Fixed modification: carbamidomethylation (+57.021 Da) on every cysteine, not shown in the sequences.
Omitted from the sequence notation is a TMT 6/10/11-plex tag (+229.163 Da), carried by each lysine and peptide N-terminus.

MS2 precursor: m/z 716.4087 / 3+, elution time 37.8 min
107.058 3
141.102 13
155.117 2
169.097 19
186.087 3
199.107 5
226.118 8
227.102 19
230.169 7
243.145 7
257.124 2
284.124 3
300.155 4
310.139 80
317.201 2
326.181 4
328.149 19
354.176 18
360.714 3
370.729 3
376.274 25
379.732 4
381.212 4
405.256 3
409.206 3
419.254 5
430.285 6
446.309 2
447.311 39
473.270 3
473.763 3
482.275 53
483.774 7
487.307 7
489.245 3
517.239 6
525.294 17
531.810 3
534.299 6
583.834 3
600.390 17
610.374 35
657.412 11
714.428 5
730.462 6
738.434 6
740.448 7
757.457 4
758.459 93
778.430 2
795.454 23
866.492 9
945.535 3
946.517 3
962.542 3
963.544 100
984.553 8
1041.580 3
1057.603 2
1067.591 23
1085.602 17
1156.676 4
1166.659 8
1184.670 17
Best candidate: SIGIGTPETVPAGQYAK
Posterior probability: 99%
Modified residues: only the fixed ones
Chemical formula: C91[13C]8H161N21[15N]2O29
Monoisotopic mass: 2146.2040 Da
Mass error: +0.1 ppm
Share of listed intensity explained: 87%
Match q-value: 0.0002
Protein match: Molybdate ABC transporter substrate-binding protein (modA, A0A6P1ZHP4)
Protein's organism: Oceanidesulfovibrio marinus
Precursor neutral mass: 2146.204 Da
Ion assignments: y1+ +K at 376.274, y2+ +A at 447.311, y3+ +Y at 610.374, y4+ +Q at 738.434, y5+ +G at 795.454, y6+ +A at 866.492, y7+ +P at 963.544, y7++ at 482.275, y8++ +V at 531.810, b1+ +S at 317.201, b2+ +I at 430.285, b3+ +G at 487.307, b4+ +I at 600.390, b5+ +G at 657.412, b6+ +T at 758.459, b8+ +PE at 984.553, b9+ +T at 1085.602, b10+ +V at 1184.670, y5-NH3+ at 778.430, y7-NH3+ at 946.517, y7-NH3++ at 473.763, b6-H2O+ at 740.448, b9-H2O+ at 1067.591, b10-H2O+ at 1166.659, a6+ at 730.462, a9+ at 1057.603, a10+ at 1156.676, int(PA-CO) at 141.102, int(PA) at 169.097, int(GQ) at 186.087, int(TP) at 199.107, int(PAG) at 226.118, int(PE) at 227.102, int(AGQ) at 257.124, int(TPE-H2O) at 310.139, int(TPE) at 328.149, int(PAGQ) at 354.176, int(PAGQY) at 517.239, tag ion at 230.169

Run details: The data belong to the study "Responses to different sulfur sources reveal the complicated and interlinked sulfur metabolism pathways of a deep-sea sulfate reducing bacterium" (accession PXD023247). The specimen is from Oceanidesulfovibrio marinus. Recorded for this sample: run type: fraction series; strain: CS1; material: cells. The digesting enzyme was trypsin. Measured on Q Exactive Plus (HCD).